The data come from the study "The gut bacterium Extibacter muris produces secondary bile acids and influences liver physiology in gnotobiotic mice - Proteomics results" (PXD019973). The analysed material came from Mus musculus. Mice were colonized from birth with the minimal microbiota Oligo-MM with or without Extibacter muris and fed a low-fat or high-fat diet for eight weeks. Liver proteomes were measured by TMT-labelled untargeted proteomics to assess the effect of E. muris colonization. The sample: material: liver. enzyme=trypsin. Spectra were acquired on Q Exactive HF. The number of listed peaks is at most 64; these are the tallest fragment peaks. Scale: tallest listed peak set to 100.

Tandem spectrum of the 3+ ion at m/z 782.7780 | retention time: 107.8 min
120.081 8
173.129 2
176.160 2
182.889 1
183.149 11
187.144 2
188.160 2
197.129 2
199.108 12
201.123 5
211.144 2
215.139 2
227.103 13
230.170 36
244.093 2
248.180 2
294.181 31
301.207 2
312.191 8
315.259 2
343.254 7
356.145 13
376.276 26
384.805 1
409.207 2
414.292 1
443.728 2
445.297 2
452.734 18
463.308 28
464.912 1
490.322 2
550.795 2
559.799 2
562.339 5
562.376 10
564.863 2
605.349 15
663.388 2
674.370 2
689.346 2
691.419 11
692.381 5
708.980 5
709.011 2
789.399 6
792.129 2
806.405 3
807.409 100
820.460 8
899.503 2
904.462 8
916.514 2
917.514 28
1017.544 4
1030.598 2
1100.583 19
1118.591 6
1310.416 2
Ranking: {"[TMT6plex]-LFDSDPITVVLPEEVSK[TMT6plex]": "99%"}
Molecular formula: C102[13C]8H178N20[15N]2O33; Calculated mass: 2345.3136 Da; Explained intensity: 87%; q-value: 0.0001; Protein match: Clusterin (Clu, Q06890); Position in protein: 408-424; Organism: Mus musculus; Measured neutral mass: 2345.312 Da; Residues the ladder does not order: none
Peak identities: immonium F 120.08, TV-CO internal 173.13, PI-CO internal 183.15, IT-CO internal 187.14, IT-H2O internal 197.13, PE-CO internal 199.11, TV internal 201.12, PI internal 211.14, IT internal 215.14, PE internal 227.10, cleaved tag 230.17, PIT-H2O internal 294.18, PIT internal 312.19, a1 315.26, b1 343.25, PEE internal 356.15, y1 376.28, y2-H2O 445.30, y2 463.31, b2 490.32, y3 562.38, b3 605.35, b4-H2O 674.37, y4 691.42, b4 692.38, b5-H2O 789.40, b5 807.41, y5 820.46, y6-H2O 899.50, b6 904.46, y6 917.51, b7 1017.54, y7 1030.60, b8-H2O 1100.58, b8 1118.59